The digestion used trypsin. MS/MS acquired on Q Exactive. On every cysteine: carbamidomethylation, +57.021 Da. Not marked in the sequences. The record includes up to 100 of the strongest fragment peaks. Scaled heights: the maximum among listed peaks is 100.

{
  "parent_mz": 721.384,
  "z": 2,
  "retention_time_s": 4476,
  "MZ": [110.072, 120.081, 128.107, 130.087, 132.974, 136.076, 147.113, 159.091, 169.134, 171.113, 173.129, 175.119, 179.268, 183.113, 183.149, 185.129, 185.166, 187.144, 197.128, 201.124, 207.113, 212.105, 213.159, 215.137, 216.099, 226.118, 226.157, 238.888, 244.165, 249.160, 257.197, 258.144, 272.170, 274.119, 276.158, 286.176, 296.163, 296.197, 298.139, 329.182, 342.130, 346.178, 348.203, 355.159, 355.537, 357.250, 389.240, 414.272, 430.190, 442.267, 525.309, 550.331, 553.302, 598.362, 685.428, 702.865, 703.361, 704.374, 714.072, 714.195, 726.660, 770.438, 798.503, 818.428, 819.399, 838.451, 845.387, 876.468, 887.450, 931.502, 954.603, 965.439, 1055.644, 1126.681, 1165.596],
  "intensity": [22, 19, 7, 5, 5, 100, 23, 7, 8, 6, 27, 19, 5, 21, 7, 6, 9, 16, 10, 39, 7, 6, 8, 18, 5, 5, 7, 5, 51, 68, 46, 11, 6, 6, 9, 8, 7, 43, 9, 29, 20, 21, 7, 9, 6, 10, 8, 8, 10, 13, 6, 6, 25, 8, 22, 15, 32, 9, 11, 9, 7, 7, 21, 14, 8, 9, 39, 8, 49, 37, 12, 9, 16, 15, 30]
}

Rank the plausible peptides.
YLSFLNSDLIEK
Match probability: 99%
Next best: n/a

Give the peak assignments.
120.081: immonium F
130.087: y(1)-NH3
136.076: immonium Y
147.113: y(1)
249.160: a(2)
258.144: y(2)-H2O
276.158: y(2)
346.178: b(3)-H2O
389.240: y(3)
704.374: y(6)
818.428: y(7)
931.502: y(8)
1165.596: y(10)
Likely also present: VTIATGVITNILPK/2 at m/z 720.45, with b(2) 201.124, y(2) 244.165, y(3) 357.250, y(6) 685.428, y(9) 954.603, y(10) 1055.644, y(11) 1126.681